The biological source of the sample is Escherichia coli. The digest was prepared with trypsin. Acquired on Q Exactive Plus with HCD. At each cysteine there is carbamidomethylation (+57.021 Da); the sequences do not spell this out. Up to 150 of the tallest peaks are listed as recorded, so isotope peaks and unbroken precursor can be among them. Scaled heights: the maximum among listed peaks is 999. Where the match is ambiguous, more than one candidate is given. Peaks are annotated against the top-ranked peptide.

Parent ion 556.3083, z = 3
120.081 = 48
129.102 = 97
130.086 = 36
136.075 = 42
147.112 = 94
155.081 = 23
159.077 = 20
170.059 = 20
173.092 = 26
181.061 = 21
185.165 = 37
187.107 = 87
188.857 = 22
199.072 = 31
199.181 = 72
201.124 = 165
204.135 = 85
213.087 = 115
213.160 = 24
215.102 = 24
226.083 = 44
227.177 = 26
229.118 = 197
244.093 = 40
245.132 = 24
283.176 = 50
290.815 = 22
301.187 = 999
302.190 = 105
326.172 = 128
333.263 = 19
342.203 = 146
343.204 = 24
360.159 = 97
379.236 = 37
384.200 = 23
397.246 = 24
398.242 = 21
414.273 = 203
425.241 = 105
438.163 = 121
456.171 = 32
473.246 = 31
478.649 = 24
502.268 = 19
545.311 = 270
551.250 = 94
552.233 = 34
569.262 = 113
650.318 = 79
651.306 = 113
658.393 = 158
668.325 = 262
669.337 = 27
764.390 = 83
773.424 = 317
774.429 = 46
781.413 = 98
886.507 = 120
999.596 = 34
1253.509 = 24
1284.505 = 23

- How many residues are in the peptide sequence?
  15 residues long.

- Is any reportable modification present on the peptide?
  No, nothing to report.

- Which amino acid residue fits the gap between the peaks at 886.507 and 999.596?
  The interval measures 113.089 and matches leucine or isoleucine (L/I), residue mass 113.084.

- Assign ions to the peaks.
  147.112 [y1+ +K], 204.135 [y2+ +G], 301.187 [y3+ +P], 414.273 [y4+ +L], 545.311 [y5+ +M], 658.393 [y6+ +I], 773.424 [y7+ +D], 886.507 [y8+ +L], 999.596 [y9+ +L], 244.093 [b2+ +EN], 456.171 [b4+ +PD], 569.262 [b5+ +L], 668.325 [b6+ +V], 781.413 [b7+ +L], 129.102 [y1-H2O+], 130.086 [y1-NH3+], 187.107 [y2-NH3+], 283.176 [y3-H2O+], 397.246 [y4-NH3+], 226.083 [b2-H2O+], 438.163 [b4-H2O+], 551.250 [b5-H2O+], 552.233 [b5-NH3+], 650.318 [b6-H2O+], 651.306 [b6-NH3+], 764.390 [b7-NH3+], 155.081 [internal PG], 185.165 [internal LV-CO], 199.181 [internal LL-CO], 201.124 [internal DL-CO], 213.087 [internal PD], 213.160 [internal LV], 227.177 [internal LL], 229.118 [internal DL], 245.132 [internal IM], 326.172 [internal PDL], 342.203 [internal LLD], 360.159 [internal DIM], 425.241 [internal PDLV], 473.246 [internal LDIM], 302.190 [y3+ iso1], 343.204 [internal LLD iso1], 774.429 [y7+ iso1]

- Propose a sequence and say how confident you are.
  ENPDLVLLDIMLPGK (confidence 99%)

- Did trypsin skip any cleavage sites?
  Zero missed sites.